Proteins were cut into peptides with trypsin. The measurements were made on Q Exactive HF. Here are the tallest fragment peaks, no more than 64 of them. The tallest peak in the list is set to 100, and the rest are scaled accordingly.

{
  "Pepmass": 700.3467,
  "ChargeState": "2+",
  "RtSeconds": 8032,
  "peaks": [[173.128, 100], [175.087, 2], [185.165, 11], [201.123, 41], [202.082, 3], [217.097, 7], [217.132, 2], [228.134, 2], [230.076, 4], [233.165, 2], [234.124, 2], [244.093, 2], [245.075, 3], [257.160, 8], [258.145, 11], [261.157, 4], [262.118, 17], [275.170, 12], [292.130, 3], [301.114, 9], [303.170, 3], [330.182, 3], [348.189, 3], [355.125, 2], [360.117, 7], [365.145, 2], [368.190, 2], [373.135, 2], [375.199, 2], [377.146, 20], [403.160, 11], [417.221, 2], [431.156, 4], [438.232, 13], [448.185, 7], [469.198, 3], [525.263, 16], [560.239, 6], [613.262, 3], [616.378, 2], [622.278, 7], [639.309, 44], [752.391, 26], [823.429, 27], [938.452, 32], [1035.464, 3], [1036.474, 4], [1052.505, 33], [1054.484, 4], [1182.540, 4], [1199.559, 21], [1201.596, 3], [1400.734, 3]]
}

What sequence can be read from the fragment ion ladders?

The neutral mass is 1398.679 Da for the 2+ precursor at m/z 700.3467.

y series read C-terminus first; origin at water plus a proton (19.018):
y2 275.170: +256.152 = a gap that may be K + Q (this step gives no order)
y3 438.232: +163.062 = Y
y4 525.263: +87.031 = S
y5 639.309: +114.046 = N
y6 752.391: +113.082 = L/I
y7 823.429: +71.038 = A
y8 938.452: +115.023 = D
y9 1052.505: +114.053 = N
y10 1199.559: +147.054 = F
From the final y ion to the whole peptide (MH+): 200.13 = a gap that may be L/I + S, or T + V (this step gives no order)

b series read N-terminus first; origin at a proton (1.007):
b2 201.123: +200.116 = a gap that may be L/I + S, or T + V (this step gives no order)
b3 348.189: +147.066 = F

These singly charged ions give only part of the sequence: (200.116 Da)FNDALNSY(256.152 Da). L is written for L/I.

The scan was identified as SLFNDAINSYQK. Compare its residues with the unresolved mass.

- SL: calculated 200.116, observed 200.116
- QK: calculated 256.154, observed 256.152
Whole peptide: calculated 1398.678 Da, measured 1398.679.

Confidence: 99%
Marked peaks:
ion	m/z
a2	173.128
y5	639.309
b2	201.123
y9	1052.505
y8	938.452
y7	823.429
y6	752.391
y10	1199.559
int FND	377.146
int FN	262.118
y4	525.263
y3	438.232
y2	275.170
y2-NH3	258.145
int NDA	301.114
y2-H2O	257.160
y5-NH3	622.278
b5-NH3	560.239
int ND	230.076
y10-NH3	1182.540
int LF	261.157
int NS	202.082
b3-H2O	330.182
b3	348.189
int YQ	292.130
y9-NH3	1035.464
int LF-CO	233.165
y6-NH3++	368.190
int NSY	365.145
int LFN	375.199
int FN-CO	234.124
int IN	228.134